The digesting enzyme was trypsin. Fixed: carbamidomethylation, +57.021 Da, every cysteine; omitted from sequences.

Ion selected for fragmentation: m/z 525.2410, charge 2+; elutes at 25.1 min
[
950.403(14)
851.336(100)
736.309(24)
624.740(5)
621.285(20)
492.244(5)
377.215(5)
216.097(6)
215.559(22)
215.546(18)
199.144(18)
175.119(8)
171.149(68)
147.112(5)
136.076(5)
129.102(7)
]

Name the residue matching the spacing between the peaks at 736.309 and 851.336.
They sit 115.027 apart, and that matches aspartate (D) (residue mass 115.027).

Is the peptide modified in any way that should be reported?
Modifications to report: none.

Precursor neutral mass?
Mass (neutral) 1048.467 Da, computed as (m/z − 1.00728) × 2.

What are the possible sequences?
VVDDEDTTR
Probability: 99%

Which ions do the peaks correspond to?
175.119 is y1, 377.215 is y3, 492.244 is y4, 621.285 is y5, 736.309 is y6, 851.336 is y7, 950.403 is y8, 199.144 is b2, 171.149 is a2

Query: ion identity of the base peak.
That peak, m/z 851.336, is y7: the last 7 residues (DDEDTTR), charge 1+.

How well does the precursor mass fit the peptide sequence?
+0.2 ppm, based on a calculated m/z of 525.2409.

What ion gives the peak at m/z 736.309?
m/z 736.309 represents y6, namely the last 6 residues (DEDTTR), charge 1+.